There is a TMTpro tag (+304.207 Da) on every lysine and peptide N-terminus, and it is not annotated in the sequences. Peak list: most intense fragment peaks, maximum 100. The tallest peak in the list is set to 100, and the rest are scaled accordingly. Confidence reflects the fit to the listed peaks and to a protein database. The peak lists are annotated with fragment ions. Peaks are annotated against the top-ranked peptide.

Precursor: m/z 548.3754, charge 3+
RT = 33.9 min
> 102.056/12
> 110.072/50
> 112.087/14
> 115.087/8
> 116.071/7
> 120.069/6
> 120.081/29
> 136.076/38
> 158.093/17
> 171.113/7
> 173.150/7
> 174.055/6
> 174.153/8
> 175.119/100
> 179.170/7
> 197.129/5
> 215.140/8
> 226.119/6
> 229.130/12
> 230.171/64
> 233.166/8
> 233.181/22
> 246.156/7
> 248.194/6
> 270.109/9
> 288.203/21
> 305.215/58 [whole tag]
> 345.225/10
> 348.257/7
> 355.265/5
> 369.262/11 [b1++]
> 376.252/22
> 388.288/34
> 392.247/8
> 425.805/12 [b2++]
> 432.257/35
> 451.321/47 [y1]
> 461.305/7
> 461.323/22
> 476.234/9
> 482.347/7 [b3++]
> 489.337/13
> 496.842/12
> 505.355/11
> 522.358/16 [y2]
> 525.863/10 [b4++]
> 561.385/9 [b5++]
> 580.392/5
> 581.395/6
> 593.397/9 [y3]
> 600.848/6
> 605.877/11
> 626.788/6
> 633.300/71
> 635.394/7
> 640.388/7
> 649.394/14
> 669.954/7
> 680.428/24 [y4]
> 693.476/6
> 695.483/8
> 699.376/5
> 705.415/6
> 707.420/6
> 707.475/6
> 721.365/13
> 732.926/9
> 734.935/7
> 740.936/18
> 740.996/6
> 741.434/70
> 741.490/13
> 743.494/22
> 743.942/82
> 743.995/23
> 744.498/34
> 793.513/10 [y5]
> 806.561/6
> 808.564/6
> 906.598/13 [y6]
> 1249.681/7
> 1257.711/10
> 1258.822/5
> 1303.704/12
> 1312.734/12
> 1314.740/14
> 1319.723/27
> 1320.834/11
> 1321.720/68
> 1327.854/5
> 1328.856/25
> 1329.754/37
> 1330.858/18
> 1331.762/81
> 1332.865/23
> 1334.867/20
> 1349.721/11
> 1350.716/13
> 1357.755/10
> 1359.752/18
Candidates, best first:
* KLLSAAK (confidence 0.90)
Molecular formula: C57[13C]21H138N12[15N]6O18 | Calculated mass: 1642.0963 Da | Matched intensity: 13% | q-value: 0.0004 | Protein: Talin-1 (Tln1, P26039) | Organism: Mus musculus

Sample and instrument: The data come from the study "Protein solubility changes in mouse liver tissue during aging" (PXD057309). Sampled organism(s): Mus musculus. Liver fractions run on short gels, in-gel trypsin digestion, TMT 18-plex labelling, pooled, basic pH reverse-phase offline fractionation, nano C18 acidic LC-MS/MS (90 min) in data-dependent HCD mode. Conditions of this sample: run type: fraction series; material: liver; fraction: 22. Cleavage enzyme: trypsin. MS instrument: Orbitrap Exploris 480 | fragmentation: HCD.